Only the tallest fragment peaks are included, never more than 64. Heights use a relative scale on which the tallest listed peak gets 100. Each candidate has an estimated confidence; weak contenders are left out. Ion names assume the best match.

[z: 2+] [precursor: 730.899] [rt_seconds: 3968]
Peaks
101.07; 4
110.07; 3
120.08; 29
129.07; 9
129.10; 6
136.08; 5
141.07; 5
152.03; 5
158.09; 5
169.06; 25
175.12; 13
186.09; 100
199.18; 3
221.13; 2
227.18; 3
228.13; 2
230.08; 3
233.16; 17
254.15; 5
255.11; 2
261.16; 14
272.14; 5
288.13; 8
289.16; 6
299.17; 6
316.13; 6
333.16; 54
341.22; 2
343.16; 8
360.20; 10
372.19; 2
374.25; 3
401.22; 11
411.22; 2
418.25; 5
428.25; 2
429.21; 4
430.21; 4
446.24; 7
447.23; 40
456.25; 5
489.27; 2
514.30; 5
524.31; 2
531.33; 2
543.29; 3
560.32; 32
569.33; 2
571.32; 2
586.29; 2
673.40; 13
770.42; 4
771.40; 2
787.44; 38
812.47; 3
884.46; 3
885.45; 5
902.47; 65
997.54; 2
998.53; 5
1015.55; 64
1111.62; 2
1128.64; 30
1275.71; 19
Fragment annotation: 101.07 [imm(Q)], 120.08 [imm(F)], 158.09 [a2], 169.06 [b2-NH3], 175.12 [y1], 186.09 [b2], 199.18 [internal-LL-CO], 227.18 [internal-LL], 228.13 [internal-NL], 230.08 [internal-DN], 233.16 [internal-FL-CO], 261.16 [internal-FL], 272.14 [y2-NH3], 289.16 [y2], 316.13 [b3-NH3], 333.16 [b3], 341.22 [internal-NLL], 343.16 [internal-LDN], 360.20 [y3], 374.25 [internal-FLL], 418.25 [a4], 428.25 [internal-NLLS], 429.21 [b4-NH3], 430.21 [y4-NH3], 446.24 [b4], 447.23 [y4], 456.25 [internal-LLDN], 489.27 [internal-FLLD], 543.29 [y5-NH3], 560.32 [y5], 673.40 [y6], 770.42 [y7-NH3], 787.44 [y7], 884.46 [b8-NH3], 885.45 [y8-NH3], 902.47 [y8], 997.54 [b9-NH3], 998.53 [y9-NH3], 1015.55 [y9], 1128.64 [y10], 1275.71 [y11]
Sequence: GQFLLDNLLSANR
P(correct): 0.99
Modifications: none | Formula: C64H105N19O20 | Monoisotopic mass: 1459.7783 Da | Intensity explained: 88% | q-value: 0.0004 | Taxon: Drosophila melanogaster | Measured neutral mass: 1459.783 Da

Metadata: Taxonomy: Drosophila melanogaster. Sample conditions: strain: w1118; material: ovary; genotype: wild type (control); time: 3-5 days old; treatment: Nxf3 immunoprecipitation; extract: anti-Nxf3 immunoprecipitate, on-bead trypsin digest. For digestion, trypsin was used. The fragmentation method was HCD, and the measurements were made on Q Exactive HF.